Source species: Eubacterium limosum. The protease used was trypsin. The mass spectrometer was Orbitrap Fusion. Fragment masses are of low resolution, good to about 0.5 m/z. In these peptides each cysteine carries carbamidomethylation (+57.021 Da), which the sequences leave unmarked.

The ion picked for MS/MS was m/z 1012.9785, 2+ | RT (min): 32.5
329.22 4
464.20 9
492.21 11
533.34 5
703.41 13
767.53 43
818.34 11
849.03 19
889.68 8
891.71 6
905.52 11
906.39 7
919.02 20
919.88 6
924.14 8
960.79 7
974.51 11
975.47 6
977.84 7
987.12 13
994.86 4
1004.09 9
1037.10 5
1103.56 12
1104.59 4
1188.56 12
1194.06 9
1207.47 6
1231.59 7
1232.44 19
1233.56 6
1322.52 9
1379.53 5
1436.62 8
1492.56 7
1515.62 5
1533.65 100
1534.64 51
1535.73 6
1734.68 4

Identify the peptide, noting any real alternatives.
VDNYPGFEEGVDGIELSGK
Conf.: 99%
Lower-ranked matches: none found

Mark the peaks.
533.34 y5
703.41 y7
818.34 y8
974.51 y10
1103.56 y11
1232.44 y12
1436.62 y14
1533.65 y15
767.53 y15++
849.03 y16++
329.22 b3
492.21 b4
1207.47 b11
1322.52 b12
1379.53 b13
1492.56 b14
1734.68 b16
1515.62 y15-H2O
464.20 a4
1004.09 p-H2O++
975.47 y10 13C
1104.59 y11 13C
1233.56 y12 13C
1534.64 y15 13C

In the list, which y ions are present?
y5, y7, y8, y10, y11, y12, y14, y15 and y16.

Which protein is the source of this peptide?
Thioredoxin reductase (B2M23_00635, A0AAC9QR05), residues 49 to 67 (other genes whose proteins hold it: 2).